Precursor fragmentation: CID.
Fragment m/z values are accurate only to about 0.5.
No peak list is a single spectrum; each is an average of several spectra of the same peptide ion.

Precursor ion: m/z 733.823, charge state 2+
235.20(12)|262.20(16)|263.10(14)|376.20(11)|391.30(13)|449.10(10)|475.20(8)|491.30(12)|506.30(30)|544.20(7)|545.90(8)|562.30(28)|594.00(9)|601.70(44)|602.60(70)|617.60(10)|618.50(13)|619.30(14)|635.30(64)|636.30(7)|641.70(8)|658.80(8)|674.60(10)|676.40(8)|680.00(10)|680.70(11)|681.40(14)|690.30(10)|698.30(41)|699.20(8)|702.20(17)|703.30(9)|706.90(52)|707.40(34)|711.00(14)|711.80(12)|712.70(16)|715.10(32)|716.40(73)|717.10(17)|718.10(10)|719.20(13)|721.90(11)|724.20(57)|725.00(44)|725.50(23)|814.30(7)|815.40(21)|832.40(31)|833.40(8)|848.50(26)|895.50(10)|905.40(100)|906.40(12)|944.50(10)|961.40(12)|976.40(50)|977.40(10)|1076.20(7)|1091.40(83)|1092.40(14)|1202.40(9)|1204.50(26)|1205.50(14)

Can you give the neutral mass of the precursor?
Taking the proton mass 1.00728 off the m/z and then multiplying by 2 gives 1465.631 Da.

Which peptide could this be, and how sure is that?
1) DFIDAGNVEDESR (0.99)

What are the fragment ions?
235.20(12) a2|262.20(16) y2|263.10(14) b2|376.20(11) b3|391.30(13) y3|449.10(10) ?|475.20(8) ?|491.30(12) b4|506.30(30) y4|544.20(7) b5-H2O|545.90(8) ?|562.30(28) b5|594.00(9) ?|601.70(44) ?|602.60(70) y11²⁺|617.60(10) ?|618.50(13) ?|619.30(14) b6|635.30(64) y5|636.30(7) y5+i|641.70(8) ?|658.80(8) ?|674.60(10) ?|676.40(8) y12²⁺|680.00(10) ?|680.70(11) ?|681.40(14) ?|690.30(10) ?|698.30(41) ?|699.20(8) ?|702.20(17) ?|703.30(9) ?|706.90(52) ?|707.40(34) ?|711.00(14) ?|711.80(12) ?|712.70(16) ?|715.10(32) ?|716.40(73) ?|717.10(17) ?|718.10(10) ?|719.20(13) ?|721.90(11) ?|724.20(57) ?|725.00(44) ?|725.50(23) ?|814.30(7) b8-H2O|815.40(21) b8-NH3|832.40(31) b8|833.40(8) b8+i|848.50(26) y7|895.50(10) ?|905.40(100) y8|906.40(12) y8+i|944.50(10) b9-NH3|961.40(12) b9|976.40(50) y9|977.40(10) y9+i|1076.20(7) ?|1091.40(83) y10|1092.40(14) y10+i|1202.40(9) ?|1204.50(26) y11|1205.50(14) ?

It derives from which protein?
Probable Rho-GTPase-activating protein 7 (rga7, O94466), residues 601 to 613.